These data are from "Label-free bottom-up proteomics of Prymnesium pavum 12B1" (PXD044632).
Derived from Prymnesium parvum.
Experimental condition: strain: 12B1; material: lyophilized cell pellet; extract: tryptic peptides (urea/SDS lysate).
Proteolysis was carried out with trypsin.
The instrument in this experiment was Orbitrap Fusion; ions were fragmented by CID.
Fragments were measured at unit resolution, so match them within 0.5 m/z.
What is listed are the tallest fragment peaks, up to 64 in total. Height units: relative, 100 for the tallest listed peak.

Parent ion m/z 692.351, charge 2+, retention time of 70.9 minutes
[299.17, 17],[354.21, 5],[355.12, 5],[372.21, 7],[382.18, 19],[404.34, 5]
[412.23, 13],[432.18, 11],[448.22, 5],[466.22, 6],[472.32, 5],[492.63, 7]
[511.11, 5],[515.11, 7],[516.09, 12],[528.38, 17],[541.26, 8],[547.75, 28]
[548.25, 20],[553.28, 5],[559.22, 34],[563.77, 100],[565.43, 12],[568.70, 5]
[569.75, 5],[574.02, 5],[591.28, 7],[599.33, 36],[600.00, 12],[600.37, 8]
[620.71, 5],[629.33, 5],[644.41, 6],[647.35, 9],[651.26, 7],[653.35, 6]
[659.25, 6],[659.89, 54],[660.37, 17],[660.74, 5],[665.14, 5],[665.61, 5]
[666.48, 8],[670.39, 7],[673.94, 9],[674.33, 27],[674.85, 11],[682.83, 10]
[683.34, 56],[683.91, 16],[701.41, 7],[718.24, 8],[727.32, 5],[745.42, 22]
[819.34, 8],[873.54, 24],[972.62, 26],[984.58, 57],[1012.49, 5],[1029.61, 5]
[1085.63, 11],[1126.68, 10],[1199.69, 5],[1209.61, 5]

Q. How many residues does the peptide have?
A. It has 13 residues.

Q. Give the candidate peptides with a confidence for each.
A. GEAPPLTASQWAR
Match probability: 99%
Competing matches: none

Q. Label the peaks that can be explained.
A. 563.77 y10^2; 683.34 parent-H2O^2; 599.33 y11^2; 565.43 b6; 432.18 y3; 1126.68 y10; 647.35 y5; 718.24 y6; 819.34 y7; 666.48 b7; 701.41 y6-NH3; 1029.61 y9; 629.33 y5-H2O; 1209.61 b12; 355.12 b4; 1012.49 y9-NH3

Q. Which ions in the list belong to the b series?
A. b4, b6, b7 and b12.

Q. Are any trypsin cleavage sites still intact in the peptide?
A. It has none.

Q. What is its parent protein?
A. Very-long-chain 3-oxoacyl-CoA synthase (AB1Y20_001326, A0AB34K800), residues 22 to 34.

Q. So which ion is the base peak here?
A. The ion y10^2 gives the peak at m/z 563.77; it corresponds to the last 10 residues (PPLTASQWAR), charge 2+.